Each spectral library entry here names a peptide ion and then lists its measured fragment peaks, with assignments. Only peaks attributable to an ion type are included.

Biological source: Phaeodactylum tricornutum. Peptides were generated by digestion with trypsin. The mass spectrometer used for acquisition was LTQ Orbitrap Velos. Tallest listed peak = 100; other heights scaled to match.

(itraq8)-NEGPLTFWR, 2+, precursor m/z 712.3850
112.087 12 imm. R-NH3
158.092 18 y1-NH3
159.092 41 imm. W
175.119 100 y1
294.181 15 int. PLT-H2O
312.191 11 int. PLT
344.171 28 y2-NH3
361.201 12 y2
419.255 34 b1
491.237 11 y3-NH3
508.263 11 y3
520.297 14 a2
548.296 18 b2
605.317 31 b3
609.314 11 y4
722.401 9 y5
815.455 12 b5
819.452 15 y6
876.470 55 y7
898.497 12 b6-H2O
1005.520 22 y8
Assignment confidence: 99%